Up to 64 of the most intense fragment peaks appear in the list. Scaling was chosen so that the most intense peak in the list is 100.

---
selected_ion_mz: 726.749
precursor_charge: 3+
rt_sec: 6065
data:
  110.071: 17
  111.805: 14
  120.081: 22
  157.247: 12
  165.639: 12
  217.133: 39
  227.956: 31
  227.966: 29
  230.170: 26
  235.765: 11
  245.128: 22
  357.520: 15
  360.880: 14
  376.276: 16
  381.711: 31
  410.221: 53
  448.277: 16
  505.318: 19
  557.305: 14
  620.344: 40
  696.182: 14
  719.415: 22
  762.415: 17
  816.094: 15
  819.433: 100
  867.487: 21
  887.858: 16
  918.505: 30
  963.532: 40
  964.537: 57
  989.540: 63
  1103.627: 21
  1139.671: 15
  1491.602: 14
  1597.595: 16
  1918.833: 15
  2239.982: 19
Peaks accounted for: 819.433: b5; 989.540: b7; 963.532: y6; 620.344: y3; 217.133: int PF-CO; 918.505: b6; 230.170: intact tag; 719.415: y4; 120.081: F immonium; 245.128: int PF; 505.318: y2; 762.415: b4; 376.276: y1; 448.277: b2
Call: (tmt)-FAWQGVALLPFVDEK(tmt) (0.99)
Modifications: a TMT 6/10/11-plex tag on the N-terminus and a TMT 6/10/11-plex tag on K15
Formula: C100[13C]8H162N20[15N]2O25
Monoisotopic mass: 2177.2291 Da
Intensity explained: 50%
Measured neutral mass: 2177.225 Da
Order not fixed by the main ion series: F1-A2, W3-Q4, P10-F11

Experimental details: The sample material stems from Drosophila melanogaster. Enzymatic digestion was performed using trypsin. Peptides were fragmented with HCD and the spectra were recorded on Orbitrap Fusion.